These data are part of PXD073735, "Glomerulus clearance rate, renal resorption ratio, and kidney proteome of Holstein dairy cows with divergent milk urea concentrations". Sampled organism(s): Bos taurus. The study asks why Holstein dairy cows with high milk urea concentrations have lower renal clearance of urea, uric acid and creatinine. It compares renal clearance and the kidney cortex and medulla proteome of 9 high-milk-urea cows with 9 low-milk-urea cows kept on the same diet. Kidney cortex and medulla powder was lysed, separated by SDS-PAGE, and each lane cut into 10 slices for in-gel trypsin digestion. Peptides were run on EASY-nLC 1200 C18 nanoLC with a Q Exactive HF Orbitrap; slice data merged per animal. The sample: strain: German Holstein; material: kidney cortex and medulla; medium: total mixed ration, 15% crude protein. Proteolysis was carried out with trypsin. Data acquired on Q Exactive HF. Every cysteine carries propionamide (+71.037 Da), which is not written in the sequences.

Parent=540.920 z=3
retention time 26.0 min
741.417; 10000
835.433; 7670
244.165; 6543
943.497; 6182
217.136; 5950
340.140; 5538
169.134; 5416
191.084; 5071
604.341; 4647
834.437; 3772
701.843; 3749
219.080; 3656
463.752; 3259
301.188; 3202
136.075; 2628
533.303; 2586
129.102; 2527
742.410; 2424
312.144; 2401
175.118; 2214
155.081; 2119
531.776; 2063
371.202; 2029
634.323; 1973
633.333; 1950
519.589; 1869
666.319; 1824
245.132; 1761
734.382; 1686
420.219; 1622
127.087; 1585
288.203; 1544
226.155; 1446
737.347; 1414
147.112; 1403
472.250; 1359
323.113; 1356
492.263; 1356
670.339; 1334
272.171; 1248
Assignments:
175.118: y1 +R
420.219: y4 +STG
533.303: y5 +L
604.341: y6 +A
371.202: y7^2 +H
492.263: y9^2 +EL
666.319: y12^2 +SNM(+15.99)
701.843: y13^2 +A
737.347: y14^2 +A
219.080: b2 +M(+15.99)A
634.323: y12-CH4SO^2
155.081: b2-CH4SO
191.084: a2
519.589: precursor-CH4SO^3
Interpretation: M(+15.99)AASNM(+15.99)ELHALSTGR [99%]
Monoisotopic mass: 1619.7396 Da | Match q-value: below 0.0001 | Stretches of unproven order: S4-M6, E7-L8, S12-G14